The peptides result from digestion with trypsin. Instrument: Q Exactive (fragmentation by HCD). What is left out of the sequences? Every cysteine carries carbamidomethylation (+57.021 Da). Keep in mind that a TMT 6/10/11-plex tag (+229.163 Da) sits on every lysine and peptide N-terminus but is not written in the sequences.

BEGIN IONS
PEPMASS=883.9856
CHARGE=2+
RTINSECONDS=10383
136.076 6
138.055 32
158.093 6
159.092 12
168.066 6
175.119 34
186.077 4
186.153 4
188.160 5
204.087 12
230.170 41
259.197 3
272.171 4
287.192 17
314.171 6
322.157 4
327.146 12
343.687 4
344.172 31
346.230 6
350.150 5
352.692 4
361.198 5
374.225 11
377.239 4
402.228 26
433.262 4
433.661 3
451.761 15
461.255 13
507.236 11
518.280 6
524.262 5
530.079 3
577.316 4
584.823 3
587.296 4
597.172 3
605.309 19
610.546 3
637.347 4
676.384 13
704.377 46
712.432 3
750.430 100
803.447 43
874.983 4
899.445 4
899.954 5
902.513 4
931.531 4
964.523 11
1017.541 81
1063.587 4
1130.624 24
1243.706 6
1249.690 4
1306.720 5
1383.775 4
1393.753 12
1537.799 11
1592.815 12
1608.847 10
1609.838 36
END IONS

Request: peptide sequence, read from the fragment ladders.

Taking the precursor at m/z 883.9856 with its charge of 2+, we get a neutral mass of 1765.957 Da.

From the C-terminus, the y series, with water plus one proton (19.018) as its origin:
y1 175.119: +156.101 = R
y2 361.198: +186.079 = W
y3 524.262: +163.064 = Y
y4 637.347: +113.085 = L/I
y5 750.430: +113.083 = L/I
y7 964.523: +214.093 = a mass that would fit D + V
y8 1063.587: +99.064 = V
y10 1249.690: +186.103 = a mass that would fit S + V
y11 1306.720: +57.030 = G
y12 1393.753: +87.033 = S
Remainder from the last y ion to MH+: 373.21 = a mass that would fit G + S, after taking off the terminal +229.16

b ions, from the N-terminus, starting at a proton (1.007):
b1 287.192: +286.185 = G with the terminal +229.16
b2 374.225: +87.033 = S
b3 461.255: +87.030 = S
b4 518.280: +57.025 = G
b5 605.309: +87.029 = S
b6 704.377: +99.068 = V
b7 803.447: +99.070 = V
b8 902.513: +99.066 = V
b9 1017.541: +115.028 = D
b10 1130.624: +113.083 = L/I
b11 1243.706: +113.082 = L/I
From the last b ion to the whole peptide (MH+ - H2O): 505.25 = a gap (residues unknown)

This spectrum was matched to GSSGSVVVDLLYWR, which has a computed mass of 1765.957 Da. Note that the steps do not separate L from I.

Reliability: almost certain
Fragment matches: y1 at 175.119 | y2 at 361.198 | y3 at 524.262 | y4 at 637.347 | y5 at 750.430 | y7 at 964.523 | y8 at 1063.587 | y10 at 1249.690 | y11 at 1306.720 | y12 at 1393.753 | b1 at 287.192 | b2 at 374.225 | b3 at 461.255 | b4 at 518.280 | b5 at 605.309 | b6 at 704.377 | b7 at 803.447 | b8 at 902.513 | b9 at 1017.541 | b10 at 1130.624 | b11 at 1243.706 | y1-NH3 at 158.093 | y2-NH3 at 344.172 | y3-NH3 at 507.236 | b5-H2O at 587.296 | a1 at 259.197 | a2 at 346.230 | a3 at 433.262 | a5 at 577.316 | a6 at 676.384 | precursor-H2O++ at 874.983 | internal VVD at 314.171 | internal YW-CO at 322.157 | internal YW at 350.150 | Y immonium at 136.076 | W immonium at 159.092 | intact tag at 230.170